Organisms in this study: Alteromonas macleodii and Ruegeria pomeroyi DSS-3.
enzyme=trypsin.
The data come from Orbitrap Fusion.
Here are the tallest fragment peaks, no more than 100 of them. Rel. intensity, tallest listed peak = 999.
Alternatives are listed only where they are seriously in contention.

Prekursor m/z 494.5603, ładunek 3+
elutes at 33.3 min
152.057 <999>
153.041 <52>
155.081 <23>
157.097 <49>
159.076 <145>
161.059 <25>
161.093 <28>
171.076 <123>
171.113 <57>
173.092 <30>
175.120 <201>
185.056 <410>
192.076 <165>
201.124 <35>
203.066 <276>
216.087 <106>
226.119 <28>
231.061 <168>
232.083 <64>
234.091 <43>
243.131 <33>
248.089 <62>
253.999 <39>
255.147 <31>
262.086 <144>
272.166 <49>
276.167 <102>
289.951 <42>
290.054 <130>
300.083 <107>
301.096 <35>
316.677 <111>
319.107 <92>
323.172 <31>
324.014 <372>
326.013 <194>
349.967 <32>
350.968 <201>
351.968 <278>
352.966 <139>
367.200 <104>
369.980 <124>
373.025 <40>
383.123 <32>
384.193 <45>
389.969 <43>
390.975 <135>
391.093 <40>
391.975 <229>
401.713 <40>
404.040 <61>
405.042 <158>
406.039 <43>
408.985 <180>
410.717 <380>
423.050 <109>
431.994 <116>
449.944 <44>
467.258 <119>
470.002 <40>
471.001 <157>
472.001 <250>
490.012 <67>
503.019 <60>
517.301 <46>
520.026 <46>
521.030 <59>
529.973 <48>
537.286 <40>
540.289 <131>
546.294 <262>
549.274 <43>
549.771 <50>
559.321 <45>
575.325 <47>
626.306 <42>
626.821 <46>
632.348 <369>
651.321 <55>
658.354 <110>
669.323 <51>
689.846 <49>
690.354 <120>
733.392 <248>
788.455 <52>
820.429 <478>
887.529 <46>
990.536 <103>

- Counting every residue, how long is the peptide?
  14 residues in total.

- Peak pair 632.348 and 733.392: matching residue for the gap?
  The gap comes to 101.044. The residue that fits is threonine (T), residue mass 101.048.

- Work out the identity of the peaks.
  175.120	y1
203.066	a2
231.061	b2
276.167	y2
301.096	internal C[Carbamidomethyl]TG-H2O
316.677	y6^2
319.107	internal C[Carbamidomethyl]TG
367.200	y7^2
391.093	b3
401.713	y8-H2O^2
410.717	y8^2
467.258	y9^2
537.286	y11-H2O^2
546.294	y11^2
575.325	y5
626.306	y12^2
632.348	y6
733.392	y7
820.429	y8
990.536	y10

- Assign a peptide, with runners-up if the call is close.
  DDC[Carbamidomethyl]TGLSTGGNKTR
Certainty: 0.99
Other possibilities: none in contention

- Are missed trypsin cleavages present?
  Yes, 1: after K12.